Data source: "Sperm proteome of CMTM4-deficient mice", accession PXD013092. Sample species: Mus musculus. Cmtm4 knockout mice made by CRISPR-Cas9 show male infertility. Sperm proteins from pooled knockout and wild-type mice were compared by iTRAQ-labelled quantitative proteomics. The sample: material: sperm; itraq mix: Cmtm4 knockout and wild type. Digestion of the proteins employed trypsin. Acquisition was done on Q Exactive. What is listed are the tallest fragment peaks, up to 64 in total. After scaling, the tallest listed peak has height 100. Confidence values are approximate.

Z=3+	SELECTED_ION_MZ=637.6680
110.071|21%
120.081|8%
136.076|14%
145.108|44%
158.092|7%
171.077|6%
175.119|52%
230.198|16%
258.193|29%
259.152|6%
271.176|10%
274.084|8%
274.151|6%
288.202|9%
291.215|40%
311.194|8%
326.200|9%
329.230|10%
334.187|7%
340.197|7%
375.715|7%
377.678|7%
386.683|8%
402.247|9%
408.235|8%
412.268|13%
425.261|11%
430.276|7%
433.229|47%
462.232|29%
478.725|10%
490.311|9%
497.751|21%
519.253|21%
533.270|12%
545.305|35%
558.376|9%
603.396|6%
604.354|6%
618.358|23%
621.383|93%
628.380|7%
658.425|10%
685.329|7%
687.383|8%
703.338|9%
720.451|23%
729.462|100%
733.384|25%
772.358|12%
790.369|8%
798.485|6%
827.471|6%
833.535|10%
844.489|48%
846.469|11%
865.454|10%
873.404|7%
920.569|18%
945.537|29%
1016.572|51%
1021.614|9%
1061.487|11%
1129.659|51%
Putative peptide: [+144.1021]-K[+144.1021]MMADEALDSGLVSR [0.99]
Modifications: an iTRAQ 4-plex tag on the N-terminus and an iTRAQ 4-plex tag on K1; Molecular formula: C74[13C]6H139N21[15N]2O26S2; Mass error: -1.2 ppm; Intensity explained: 22%; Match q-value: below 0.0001; Residues the ladder does not order: K1-M3, S10-S14
Matched peaks: {"cleaved tag": 145.11, "y1-NH3": 158.09, "y1": 175.12, "b3++": 340.20, "b4++": 375.72, "b5++": 433.23, "b6++": 497.75, "b7++": 533.27, "y6": 618.36, "y7": 733.38, "y8": 846.47, "b5": 865.45}